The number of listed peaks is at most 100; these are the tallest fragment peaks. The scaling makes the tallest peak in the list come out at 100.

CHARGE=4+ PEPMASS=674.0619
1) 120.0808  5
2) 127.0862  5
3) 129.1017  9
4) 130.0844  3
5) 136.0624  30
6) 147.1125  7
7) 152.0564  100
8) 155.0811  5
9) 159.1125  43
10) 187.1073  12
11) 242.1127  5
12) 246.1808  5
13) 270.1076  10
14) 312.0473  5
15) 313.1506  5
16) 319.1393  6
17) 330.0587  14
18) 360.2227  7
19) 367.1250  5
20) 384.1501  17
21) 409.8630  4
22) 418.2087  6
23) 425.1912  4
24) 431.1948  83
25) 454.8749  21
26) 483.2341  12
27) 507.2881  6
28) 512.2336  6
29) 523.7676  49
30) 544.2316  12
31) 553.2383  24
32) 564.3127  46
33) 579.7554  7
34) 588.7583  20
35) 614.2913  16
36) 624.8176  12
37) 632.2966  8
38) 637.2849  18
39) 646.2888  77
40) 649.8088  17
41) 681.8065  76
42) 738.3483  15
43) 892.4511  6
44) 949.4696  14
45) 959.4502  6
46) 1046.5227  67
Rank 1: LMYEHNLQRTAC(+57.02)NM(+15.99)TYGSFGGVK
Conf.: about even
Not ruled out: LM(+15.99)YEHNLQRTAC(+57.02)NMTYGSFGGVK, less likely
Positional isomers that this scan does not fully resolve.
Measured neutral mass: 2692.218 Da
Peak identities (best match):
- imm F, 120.0808
- y1-H2O, 129.1017
- y1-NH3, 130.0844
- y1, 147.1125
- y2, 246.1808
- y4, 360.2227
- y5, 507.2881
- y11-H2O 2+, 579.7554

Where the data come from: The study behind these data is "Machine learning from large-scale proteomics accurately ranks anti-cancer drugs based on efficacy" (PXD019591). The sample was prepared from Homo sapiens. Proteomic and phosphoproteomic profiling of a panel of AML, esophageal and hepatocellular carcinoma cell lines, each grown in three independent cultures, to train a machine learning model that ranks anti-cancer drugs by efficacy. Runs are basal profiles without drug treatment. Conditions of this sample: material: cancer cell line. Cleavage enzyme: trypsin. Data were collected on Q Exactive Plus.